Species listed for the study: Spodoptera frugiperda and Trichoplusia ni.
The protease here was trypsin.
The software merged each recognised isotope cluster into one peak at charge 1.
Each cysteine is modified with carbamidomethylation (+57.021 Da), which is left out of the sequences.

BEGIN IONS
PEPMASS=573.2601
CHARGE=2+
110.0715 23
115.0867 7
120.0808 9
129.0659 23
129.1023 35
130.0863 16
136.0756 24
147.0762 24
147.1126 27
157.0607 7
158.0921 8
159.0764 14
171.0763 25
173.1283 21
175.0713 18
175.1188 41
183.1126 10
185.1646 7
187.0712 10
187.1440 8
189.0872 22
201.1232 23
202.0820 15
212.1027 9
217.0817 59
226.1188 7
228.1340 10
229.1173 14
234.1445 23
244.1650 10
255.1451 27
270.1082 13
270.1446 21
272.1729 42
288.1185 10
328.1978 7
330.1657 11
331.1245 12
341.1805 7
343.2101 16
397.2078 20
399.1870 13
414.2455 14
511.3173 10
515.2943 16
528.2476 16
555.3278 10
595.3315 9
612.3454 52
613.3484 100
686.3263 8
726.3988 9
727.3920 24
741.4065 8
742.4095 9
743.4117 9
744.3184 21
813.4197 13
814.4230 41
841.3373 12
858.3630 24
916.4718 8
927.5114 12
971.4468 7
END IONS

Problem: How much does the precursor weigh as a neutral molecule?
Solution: The value is 1144.506 Da, the product of (m/z − 1.00728) and 2.

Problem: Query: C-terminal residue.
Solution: K, that is, lysine.

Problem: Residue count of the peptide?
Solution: 10 residues.

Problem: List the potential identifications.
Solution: SSLNSEMYSK
How sure: 0.99

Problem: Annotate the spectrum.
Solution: 129.1023 = y1-H2O; 130.0863 = y1-NH3; 136.0756 = immonium Y; 147.0762 = a2; 147.1126 = y1; 157.0607 = b2-H2O; 175.0713 = b2; 234.1445 = y2; 270.1446 = b3-H2O; 331.1245 = internal-NSE; 397.2078 = y3; 528.2476 = y4; 744.3184 = y6; 841.3373 = y7-NH3; 858.3630 = y7; 971.4468 = y8

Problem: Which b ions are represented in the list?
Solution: b2.

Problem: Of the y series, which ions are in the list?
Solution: y1, y2, y3, y4, y6, y7 and y8.

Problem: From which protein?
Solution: LOW QUALITY PROTEIN: uncharacterized protein LOC126911843 (LOC126911843, A0A9R0F2H8, Spodoptera frugiperda), residues 1393 to 1402; it is shared, with other genes numbering 2.

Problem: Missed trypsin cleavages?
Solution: None present.